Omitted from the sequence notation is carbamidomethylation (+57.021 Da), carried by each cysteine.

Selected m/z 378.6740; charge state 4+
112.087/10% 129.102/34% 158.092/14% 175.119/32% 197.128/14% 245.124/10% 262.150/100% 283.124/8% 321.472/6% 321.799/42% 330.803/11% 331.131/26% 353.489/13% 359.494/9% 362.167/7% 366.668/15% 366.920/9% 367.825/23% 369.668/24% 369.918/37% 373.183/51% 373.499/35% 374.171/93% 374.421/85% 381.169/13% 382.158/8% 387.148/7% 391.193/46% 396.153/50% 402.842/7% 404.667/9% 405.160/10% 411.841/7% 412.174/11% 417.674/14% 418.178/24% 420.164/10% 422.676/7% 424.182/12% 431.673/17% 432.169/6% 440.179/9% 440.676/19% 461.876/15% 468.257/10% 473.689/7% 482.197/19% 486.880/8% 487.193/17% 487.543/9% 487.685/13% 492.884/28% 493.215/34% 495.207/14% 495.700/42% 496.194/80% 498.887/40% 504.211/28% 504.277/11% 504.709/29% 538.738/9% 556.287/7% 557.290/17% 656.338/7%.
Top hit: QLERENAELESR with a calcium ion in place of two protons (+37.947 Da); the site is not settled, probable
Taxon: Homo sapiens | Precursor neutral mass: 1510.667 Da
Peak assignments:
112.087/10% [imm(R-NH3)] 129.102/34% [n/a] 158.092/14% [y1-NH3] 175.119/32% [y1] 197.128/14% [n/a] 245.124/10% [y2-NH3] 262.150/100% [y2] 283.124/8% [b4(2+)] 321.472/6% [n/a] 321.799/42% [n/a] 330.803/11% [n/a] 331.131/26% [n/a] 353.489/13% [n/a] 359.494/9% [n/a] 362.167/7% [n/a] 366.668/15% [n/a] 366.920/9% [n/a] 367.825/23% [n/a] 369.668/24% [n/a] 369.918/37% [n/a] 373.183/51% [y3-H2O] 373.499/35% [n/a] 374.171/93% [prec-H2O(4+)] 374.421/85% [prec-NH3(4+)] 381.169/13% [n/a] 382.158/8% [n/a] 387.148/7% [n/a] 391.193/46% [y3] 396.153/50% [b6-NH3(2+)] 402.842/7% [n/a] 404.667/9% [b6(2+)] 405.160/10% [n/a] 411.841/7% [n/a] 412.174/11% [n/a] 417.674/14% [n/a] 418.178/24% [n/a] 420.164/10% [n/a] 422.676/7% [n/a] 424.182/12% [y10(3+)] 431.673/17% [b7-NH3(2+)] 432.169/6% [n/a] 440.179/9% [n/a] 440.676/19% [n/a] 461.876/15% [y11(3+)] 468.257/10% [n/a] 473.689/7% [n/a] 482.197/19% [n/a] 486.880/8% [n/a] 487.193/17% [n/a] 487.543/9% [n/a] 487.685/13% [n/a] 492.884/28% [n/a] 493.215/34% [n/a] 495.207/14% [n/a] 495.700/42% [b8-H2O(2+)] 496.194/80% [b8-NH3(2+)] 498.887/40% [n/a] 504.211/28% [n/a] 504.277/11% [y4] 504.709/29% [b8(2+)] 538.738/9% [n/a] 556.287/7% [n/a] 557.290/17% [n/a] 656.338/7% [n/a].

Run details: Organisms in this study: Homo sapiens and Mus musculus. The enzyme used for digestion was trypsin. MS instrument: Q Exactive.